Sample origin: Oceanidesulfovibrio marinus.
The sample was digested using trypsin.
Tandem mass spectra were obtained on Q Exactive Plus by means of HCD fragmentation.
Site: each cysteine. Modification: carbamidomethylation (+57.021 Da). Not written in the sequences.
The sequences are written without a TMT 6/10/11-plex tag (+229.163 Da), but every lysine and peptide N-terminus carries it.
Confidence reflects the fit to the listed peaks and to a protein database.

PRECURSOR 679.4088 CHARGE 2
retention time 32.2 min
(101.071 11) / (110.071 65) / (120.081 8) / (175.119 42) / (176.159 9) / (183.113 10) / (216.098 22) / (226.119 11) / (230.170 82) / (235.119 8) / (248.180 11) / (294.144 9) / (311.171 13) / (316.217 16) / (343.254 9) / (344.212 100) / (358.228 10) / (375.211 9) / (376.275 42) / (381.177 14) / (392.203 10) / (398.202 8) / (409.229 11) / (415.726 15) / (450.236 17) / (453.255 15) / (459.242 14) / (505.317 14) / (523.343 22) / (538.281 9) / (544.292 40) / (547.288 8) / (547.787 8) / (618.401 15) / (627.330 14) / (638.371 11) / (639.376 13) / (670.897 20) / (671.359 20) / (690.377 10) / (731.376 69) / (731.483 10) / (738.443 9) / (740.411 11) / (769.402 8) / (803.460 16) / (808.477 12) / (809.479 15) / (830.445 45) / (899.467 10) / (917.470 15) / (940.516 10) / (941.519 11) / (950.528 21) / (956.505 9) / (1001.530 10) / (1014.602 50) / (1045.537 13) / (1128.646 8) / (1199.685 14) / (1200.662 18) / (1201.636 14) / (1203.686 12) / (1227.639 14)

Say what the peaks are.
y1 +K at 376.275 | y2 +E at 505.317 | y3 +L at 618.401 | y4 +I at 731.483 | y7 +PGE at 1014.602 | b1 +N at 344.212 | b4 +PGE at 627.330 | b5 +I at 740.411 | a1 at 316.217 | precursor-NH3++ at 670.897 | tag ion at 230.170

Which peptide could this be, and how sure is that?
NPGEILEK, probability 99%